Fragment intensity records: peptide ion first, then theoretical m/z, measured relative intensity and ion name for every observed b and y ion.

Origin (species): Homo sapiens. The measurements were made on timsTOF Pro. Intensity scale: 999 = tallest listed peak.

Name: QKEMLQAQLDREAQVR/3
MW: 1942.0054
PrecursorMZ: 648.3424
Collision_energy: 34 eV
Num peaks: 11
274.187 329 y2
379.717 395 y6^2+
473.283 346 y4
493.773 422 y8^2+
557.802 395 y9^2+
593.320 999 y10^2+
602.326 351 y5
657.350 581 y11^2+
713.892 444 y12^2+
779.412 204 y13^2+
843.933 480 y14^2+

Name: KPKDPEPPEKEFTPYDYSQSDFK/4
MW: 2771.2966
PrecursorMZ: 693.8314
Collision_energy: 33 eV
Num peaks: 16
348.190 806 b6^2+
396.716 999 b7^2+
409.208 475 y3
469.277 772 b4
496.240 448 y4
624.299 489 y5
638.333 620 b11^2+
695.372 331 b6
711.331 358 y6
762.391 462 b13^2+
874.394 441 y7
949.962 62 b16^2+
989.421 227 y8
990.947 730 y16^2+
1018.520 62 b9
1039.473 572 y17^2+

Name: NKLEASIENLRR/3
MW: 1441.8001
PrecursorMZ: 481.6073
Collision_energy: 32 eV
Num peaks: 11
243.140 672 b4^2+
356.229 860 b3
479.775 852 y8^2+
544.296 868 y9^2+
558.347 639 y4
600.838 999 y10^2+
687.390 442 y5
800.474 524 y6
887.506 500 y7
958.543 581 y8
1268.696 74 b11

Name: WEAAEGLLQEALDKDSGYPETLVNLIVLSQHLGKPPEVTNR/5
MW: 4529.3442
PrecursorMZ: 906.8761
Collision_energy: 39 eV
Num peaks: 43
245.143 422 y4^2+
316.129 306 b2
387.166 527 b3
390.210 572 y3
406.717 999 y7^2+
458.203 578 b4
489.278 146 y4
499.275 45 y9^2+
555.817 427 y10^2+
587.246 452 b5
624.346 618 y11^2+
644.267 306 b6
688.376 432 y12^2+
715.373 367 y6
731.892 286 y13^2+
757.352 276 b7
788.434 502 y14^2+
812.426 492 y7
835.407 135 b15^2+
837.968 999 y15^2+
870.436 402 b8
878.923 241 b16^2+
894.510 432 y16^2+
940.521 281 y8
951.052 618 y17^2+
988.965 502 b18^2+
997.543 397 y9
998.494 271 b9
1008.073 607 y18^2+
1057.608 397 y19^2+
1102.013 683 b20^2+
1110.627 281 y10
1114.150 301 y20^2+
1127.537 206 b10
1152.537 452 b21^2+
1164.674 512 y21^2+
1198.574 201 b11
1229.195 417 y22^2+
1247.686 50 y11
1277.721 497 y23^2+
1311.658 125 b12
1426.685 141 b13
1462.776 45 y13

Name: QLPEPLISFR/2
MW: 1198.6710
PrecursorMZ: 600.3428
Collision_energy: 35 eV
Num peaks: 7
242.150 367 b2
409.219 442 y3
522.303 659 y4
635.388 781 y5
732.440 449 y6
861.483 380 y7
958.536 999 y8

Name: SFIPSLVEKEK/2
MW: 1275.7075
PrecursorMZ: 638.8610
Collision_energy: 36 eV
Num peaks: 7
235.108 836 b2
404.250 588 y3
533.293 170 y4
632.361 379 y5
745.445 653 y6
832.477 529 y7
929.530 999 y8

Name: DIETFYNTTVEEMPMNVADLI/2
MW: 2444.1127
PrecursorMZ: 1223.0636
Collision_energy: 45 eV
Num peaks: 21
229.118 602 b2
245.186 999 y2
358.161 366 b3
360.213 602 y3
431.250 663 y4
459.209 328 b4
606.277 297 b5
644.361 679 y6
769.340 343 b6
775.402 366 y7
872.455 770 y8
883.383 862 b7
984.431 656 b8
1003.495 420 y9
1085.479 343 b9
1132.538 420 y10
1184.547 420 b10
1261.580 229 y11
1313.590 473 b11
1442.632 366 b12
1461.696 374 y13

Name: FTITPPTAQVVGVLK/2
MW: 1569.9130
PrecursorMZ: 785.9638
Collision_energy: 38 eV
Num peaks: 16
249.123 379 b2
362.207 317 b3
463.255 500 b4
515.355 394 y5
560.308 281 b5
614.424 310 y6
742.482 128 y7
758.408 328 b7
813.519 164 y8
829.445 226 b8
914.567 182 y9
1011.620 182 y10
1108.672 999 y11
1209.720 80 y12
1311.731 197 b13
1322.804 251 y13

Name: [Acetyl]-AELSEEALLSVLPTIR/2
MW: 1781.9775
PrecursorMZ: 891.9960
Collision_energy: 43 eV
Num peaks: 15
356.182 223 b3
443.214 354 b4
486.303 999 y4
572.256 290 b5
599.388 549 y5
698.456 199 y6
701.299 625 b6
772.336 704 b7
785.488 501 y7
885.420 235 b8
898.572 358 y8
998.504 263 b9
1011.656 290 y9
1082.693 290 y10
1211.736 203 y11